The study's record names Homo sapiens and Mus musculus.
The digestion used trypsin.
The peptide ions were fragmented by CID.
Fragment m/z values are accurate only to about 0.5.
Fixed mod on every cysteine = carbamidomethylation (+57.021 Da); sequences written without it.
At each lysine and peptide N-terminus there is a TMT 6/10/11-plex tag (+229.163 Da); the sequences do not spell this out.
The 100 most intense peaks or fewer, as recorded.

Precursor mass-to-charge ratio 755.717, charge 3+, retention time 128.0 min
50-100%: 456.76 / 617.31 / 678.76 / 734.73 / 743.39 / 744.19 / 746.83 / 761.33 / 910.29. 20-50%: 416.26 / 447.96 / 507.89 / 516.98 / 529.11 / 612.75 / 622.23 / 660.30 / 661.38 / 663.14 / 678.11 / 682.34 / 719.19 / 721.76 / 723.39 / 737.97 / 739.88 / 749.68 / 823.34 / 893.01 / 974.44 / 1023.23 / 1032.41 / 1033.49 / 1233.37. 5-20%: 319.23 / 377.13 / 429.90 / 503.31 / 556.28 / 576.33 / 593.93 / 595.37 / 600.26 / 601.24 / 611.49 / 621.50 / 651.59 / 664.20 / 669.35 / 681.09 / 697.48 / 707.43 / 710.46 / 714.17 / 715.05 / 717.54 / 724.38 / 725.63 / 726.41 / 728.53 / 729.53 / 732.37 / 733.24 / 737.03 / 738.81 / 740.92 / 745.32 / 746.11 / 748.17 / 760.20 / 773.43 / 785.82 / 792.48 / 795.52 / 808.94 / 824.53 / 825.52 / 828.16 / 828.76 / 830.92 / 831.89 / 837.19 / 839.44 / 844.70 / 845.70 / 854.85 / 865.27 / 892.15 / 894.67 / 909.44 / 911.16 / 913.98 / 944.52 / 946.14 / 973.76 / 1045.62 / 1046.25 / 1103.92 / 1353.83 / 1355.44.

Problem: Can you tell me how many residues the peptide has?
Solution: Length: 19 residues.

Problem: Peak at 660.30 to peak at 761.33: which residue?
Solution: gap=101.03; residue=threonine (T); residue mass=101.05

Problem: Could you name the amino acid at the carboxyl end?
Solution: Arginine, i.e. R.

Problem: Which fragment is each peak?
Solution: 319.23: y3 +GSR, 447.96: y4 +E, 576.33: y5 +Q, 663.14: y6 +S, 823.34: y7 +C, 910.29: y8 +S, 1023.23: y9 +L, 1233.37: y11 +PL, 617.31: y11^2, 416.26: b2 +SV, 660.30: b4 +PF, 761.33: b5 +T, 1032.41: b8 +PSS, 678.76: b11^2 +PLL, 721.76: b12^2 +S, 845.70: b14^2 +CS, 909.44: b15^2 +Q, 1046.25: b18^2 +EGS, 743.39: b5-18, 749.68: precursor-18^3, 664.20: y6 M+1, 824.53: y7 M+1, 911.16: y8 M+1, 1033.49: b8 M+1

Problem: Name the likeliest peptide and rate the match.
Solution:
1. SVPFTPSSPLLSCSQEGSR (0.99)

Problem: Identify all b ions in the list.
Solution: b2, b4, b5, b8, b11, b12, b14, b15 and b18.

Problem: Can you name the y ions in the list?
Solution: y3, y4, y5, y6, y7, y8, y9 and y11.

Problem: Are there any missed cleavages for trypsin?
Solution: No.